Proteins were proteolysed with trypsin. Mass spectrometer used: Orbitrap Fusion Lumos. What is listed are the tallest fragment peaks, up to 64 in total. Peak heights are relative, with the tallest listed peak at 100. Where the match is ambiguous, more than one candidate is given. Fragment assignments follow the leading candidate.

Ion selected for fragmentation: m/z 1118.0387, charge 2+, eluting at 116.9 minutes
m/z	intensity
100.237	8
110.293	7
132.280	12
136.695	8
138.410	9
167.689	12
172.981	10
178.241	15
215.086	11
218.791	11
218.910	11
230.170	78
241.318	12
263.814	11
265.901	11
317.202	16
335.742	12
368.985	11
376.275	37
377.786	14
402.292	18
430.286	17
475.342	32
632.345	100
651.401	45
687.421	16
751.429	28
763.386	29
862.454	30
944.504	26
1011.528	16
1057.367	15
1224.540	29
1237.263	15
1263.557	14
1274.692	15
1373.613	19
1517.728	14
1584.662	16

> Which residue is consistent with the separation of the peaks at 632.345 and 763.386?
Spacing 131.041 -> methionine (M), residue mass 131.040.

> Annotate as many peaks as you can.
y1 (376.28) | y3 (651.40) | y7 (1011.53) | y10 (1373.61) | b1 (317.20) | b2 (430.29) | b4 (632.35) | b5 (763.39) | b6 (862.45) | b9 (1224.54) | b13 (1584.66) | a2 (402.29) | whole tag (230.17)

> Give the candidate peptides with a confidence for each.
- [TMT6plex]-SLSDMVC[Carbamidomethyl]SDTSGDFQK[TMT6plex] - 0.99

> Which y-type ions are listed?
y1, y3, y7 and y10.